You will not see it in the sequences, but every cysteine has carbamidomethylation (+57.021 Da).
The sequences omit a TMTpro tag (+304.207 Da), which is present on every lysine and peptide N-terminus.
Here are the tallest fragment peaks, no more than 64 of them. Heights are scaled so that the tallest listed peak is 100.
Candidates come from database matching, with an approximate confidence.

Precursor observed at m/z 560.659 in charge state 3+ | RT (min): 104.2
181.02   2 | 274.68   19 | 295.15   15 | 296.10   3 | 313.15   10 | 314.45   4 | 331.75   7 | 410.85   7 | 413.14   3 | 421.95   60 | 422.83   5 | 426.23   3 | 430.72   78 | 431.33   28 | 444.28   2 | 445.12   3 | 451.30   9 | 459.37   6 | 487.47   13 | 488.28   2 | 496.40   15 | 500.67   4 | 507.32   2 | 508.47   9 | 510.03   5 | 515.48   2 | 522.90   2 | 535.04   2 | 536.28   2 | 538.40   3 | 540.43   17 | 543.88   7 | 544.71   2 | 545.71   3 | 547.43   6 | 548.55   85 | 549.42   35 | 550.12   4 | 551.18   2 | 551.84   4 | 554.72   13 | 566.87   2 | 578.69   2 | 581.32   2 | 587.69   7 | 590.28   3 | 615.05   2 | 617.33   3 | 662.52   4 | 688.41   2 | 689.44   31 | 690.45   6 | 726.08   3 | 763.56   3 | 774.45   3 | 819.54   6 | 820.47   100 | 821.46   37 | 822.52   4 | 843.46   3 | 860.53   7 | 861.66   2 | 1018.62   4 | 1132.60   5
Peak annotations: 451.30 = y1 +K | 548.55 = y2 +P | 274.68 = y2^2 | 662.52 = y3 +N | 331.75 = y3^2 | 763.56 = y4 +T | 860.53 = y5 +P | 430.72 = y5^2 | 496.40 = y6^2 +M | 590.28 = b3 +DGI | 689.44 = b4 +V | 820.47 = b5 +M | 410.85 = b5^2 | 1018.62 = b7 +PT | 1132.60 = b8 +N | 566.87 = b8^2 | 843.46 = y5-NH3 | 421.95 = y5-H2O^2 | 487.47 = y6-H2O^2 | 554.72 = parent-H2O^3 | 549.42 = y2 iso1 | 690.45 = b4 iso1 | 821.46 = b5 iso1 | 861.66 = y5 iso1
Rank 1: DGIVMPTNPK
Assignment confidence: 99%
Chemical formula: C62[13C]14H128N14[15N]4O21S
Theoretical neutral mass: 1678.9573 Da
Intensity explained: 74%
Organism: Homo sapiens
Measured neutral mass: 1678.955 Da
Residues the ladder does not order: D1-I3

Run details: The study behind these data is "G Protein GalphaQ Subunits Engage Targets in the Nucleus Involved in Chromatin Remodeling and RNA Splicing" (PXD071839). The sample under study is from Homo sapiens. Sample conditions: strain: HEK293A; material: cells; extract: streptavidin pulldown of biotinylated proteins; multiplexed conditions: Galphaq(Q209L)-TurboID, Galphaq(wild type)-TurboID, TurboID-CaaX control. Protein digestion was performed with trypsin. Instrument: Orbitrap Fusion (fragmentation by CID). Expect fragment mass errors of up to 0.5 m/z.